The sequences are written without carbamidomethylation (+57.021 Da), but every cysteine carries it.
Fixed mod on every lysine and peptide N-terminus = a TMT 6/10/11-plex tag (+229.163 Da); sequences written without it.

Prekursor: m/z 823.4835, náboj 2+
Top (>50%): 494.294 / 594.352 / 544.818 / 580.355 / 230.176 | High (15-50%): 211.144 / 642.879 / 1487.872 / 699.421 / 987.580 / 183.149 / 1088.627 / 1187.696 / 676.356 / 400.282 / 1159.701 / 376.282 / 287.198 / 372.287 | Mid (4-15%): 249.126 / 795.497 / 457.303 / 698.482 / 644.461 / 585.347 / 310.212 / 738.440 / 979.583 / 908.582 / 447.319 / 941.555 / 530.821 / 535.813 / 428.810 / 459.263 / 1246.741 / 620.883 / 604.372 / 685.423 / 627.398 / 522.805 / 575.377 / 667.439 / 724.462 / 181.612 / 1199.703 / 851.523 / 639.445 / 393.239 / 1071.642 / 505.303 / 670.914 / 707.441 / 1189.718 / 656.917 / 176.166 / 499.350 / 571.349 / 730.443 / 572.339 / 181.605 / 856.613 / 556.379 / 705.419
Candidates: {"GKPMDTVPLVM": 0.98}
Mods: only the fixed ones | Calculated mass: 1644.9349 Da | Mass error: +10.7 ppm | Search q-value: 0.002 | Organism: Escherichia coli | Observed mass: 1644.952 Da | Termini: one end was not made by the enzyme
Annotation:
ion	m/z
b5++	494.294
b7++	594.352
b6++	544.818
b8++	642.879
b9++	699.421
b5	987.580
b6	1088.627
b7	1187.696
a7	1159.701
b1	287.198
y2	249.126
b2	644.461
b7-H2O++	585.347
b6-H2O++	535.813
y4	459.263

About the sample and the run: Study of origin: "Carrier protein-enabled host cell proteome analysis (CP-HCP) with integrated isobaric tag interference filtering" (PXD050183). This one is from Escherichia coli. DH5-alpha E. coli grown in LB, lysed, trypsin-digested, TMT-labelled and multiplexed with varying carrier proteome and BSA; analysed on Orbitrap Fusion by data-dependent MS2 or SPS-MS3 with real-time search. Conditions of this sample: strain: DH5-alpha; material: cell lysate digest; medium: LB broth. The proteins were cleaved with trypsin. The peptide ions were fragmented by HCD; the mass spectrometer was Orbitrap Fusion.